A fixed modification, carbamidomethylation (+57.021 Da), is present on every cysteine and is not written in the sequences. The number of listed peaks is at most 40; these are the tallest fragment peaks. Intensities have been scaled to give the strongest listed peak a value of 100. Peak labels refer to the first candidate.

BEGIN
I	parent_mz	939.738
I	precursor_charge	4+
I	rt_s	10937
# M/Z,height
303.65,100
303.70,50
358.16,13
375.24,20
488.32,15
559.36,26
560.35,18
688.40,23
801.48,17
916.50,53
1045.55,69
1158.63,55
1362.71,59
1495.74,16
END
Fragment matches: 375.24 [y3 +ISR]; 488.32 [y4 +I]; 559.36 [y5 +A]; 688.40 [y6 +E]; 801.48 [y7 +I]; 916.50 [y8 +D]; 1045.55 [y9 +E]; 1158.63 [y10 +L]; 1362.71 [y12 +GF]; 358.16 [internal-LDE]
Rank 1: ALKLNHVETLILDEADEMLNMGFLEDIEAIISR - 90%
Modified residues: none; Molecular formula: C165H271N41O54S2; Bond coverage: 9 of 32; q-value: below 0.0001; Species: Streptococcus mutans; Order not shown by the fragments: A1-M21, G22-F23, I31-R33

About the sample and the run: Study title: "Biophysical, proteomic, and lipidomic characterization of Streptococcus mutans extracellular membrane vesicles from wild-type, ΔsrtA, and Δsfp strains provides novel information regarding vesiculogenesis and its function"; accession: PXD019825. Taxon: Streptococcus mutans serotype C. Proteins were cut into peptides with trypsin. Spectra from Q Exactive HF.